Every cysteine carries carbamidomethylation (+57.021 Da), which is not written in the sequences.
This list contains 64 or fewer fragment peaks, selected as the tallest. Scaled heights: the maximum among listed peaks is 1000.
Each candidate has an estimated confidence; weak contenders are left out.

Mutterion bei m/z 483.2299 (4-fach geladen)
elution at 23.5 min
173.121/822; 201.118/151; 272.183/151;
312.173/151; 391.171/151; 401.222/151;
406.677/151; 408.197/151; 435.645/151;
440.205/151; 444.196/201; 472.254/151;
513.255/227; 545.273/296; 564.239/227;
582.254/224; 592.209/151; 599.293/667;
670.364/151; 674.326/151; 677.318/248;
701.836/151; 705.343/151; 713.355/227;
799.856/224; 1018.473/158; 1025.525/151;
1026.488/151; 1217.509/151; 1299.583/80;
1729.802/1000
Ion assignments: 312.173 [y2 +HR], 599.293 [y5 +AES], 1025.525 [y9], 513.255 [y9++], 1299.583 [y11 +HH], 1729.802 [y15], 201.118 [b2 +SL], 545.273 [b10++], 701.836 [b13++ +EIA], 582.254 [y5-NH3], 799.856 [y14-H2O++], 444.196 [b8-H2O++]
Rank 1: SLLDSDHHPSEIAESHR
How sure: probable, 90%
Chemical formula: C80H124N26O30; Theoretical neutral mass: 1928.8977 Da; Precursor mass error: -3.7 ppm; Matched intensity: 48%; Bond coverage: 7 of 16; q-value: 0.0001; Stretches of unproven order: S1-L2, L3-D6, P9-S10, E11-I12, E14-S15, H16-R17

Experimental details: Proteins were proteolysed with trypsin.